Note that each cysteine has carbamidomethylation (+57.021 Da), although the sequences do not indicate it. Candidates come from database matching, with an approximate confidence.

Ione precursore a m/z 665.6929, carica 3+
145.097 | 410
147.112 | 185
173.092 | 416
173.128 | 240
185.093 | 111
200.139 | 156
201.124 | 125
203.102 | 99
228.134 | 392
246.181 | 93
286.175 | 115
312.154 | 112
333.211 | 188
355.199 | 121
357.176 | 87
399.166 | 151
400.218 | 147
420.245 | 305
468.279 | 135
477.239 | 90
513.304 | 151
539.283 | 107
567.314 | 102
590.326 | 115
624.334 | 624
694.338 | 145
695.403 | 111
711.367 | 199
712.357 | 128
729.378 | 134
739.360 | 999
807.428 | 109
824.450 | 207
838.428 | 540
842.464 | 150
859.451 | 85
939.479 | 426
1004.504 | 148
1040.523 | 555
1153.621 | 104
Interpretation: TALNIESLITTVN[Deamidated]GFSSVK (99%)
Molecular formula: C88H147N21O31
Precursor mass error: -0.2 ppm
Intensity explained: 84%
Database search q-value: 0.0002
Protein match: Fibrinogen C-terminal domain-containing protein (DPMN_008971, A0A9D4RXT6)
Residues: 103-121
Precursor neutral mass: 1994.057 Da
Order not fixed by the main ion series: T1-A2, E6-S7
Explained peaks: 739.360 [y7] | 624.334 [y6] | 1040.523 [y10] | 838.428 [y8] | 939.479 [y9] | 173.092 [b2] | 145.097 [a2] | 228.134 [internal-LN] | 420.245 [y4] | 173.128 [internal-SL-CO] | 824.450 [b8-H2O] | 711.367 [b7-H2O] | 333.211 [y3] | 147.112 [y1] | 200.139 [internal-LN-CO] | 513.304 [b5] | 842.464 [b8] | 400.218 [b4] | 729.378 [b7] | 712.357 [b7-NH3] | 201.124 [internal-SL] | 286.175 [b3] | 185.093 [internal-TT-H2O] | 1153.621 [y11] | 567.314 [y5] | 203.102 [internal-TT] | 246.181 [y2] | 357.176 [internal-NIE]

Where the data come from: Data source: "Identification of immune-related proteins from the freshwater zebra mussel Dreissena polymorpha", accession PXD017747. Material from Dreissena polymorpha was analysed. Protease used: trypsin. Measured on Q Exactive HF.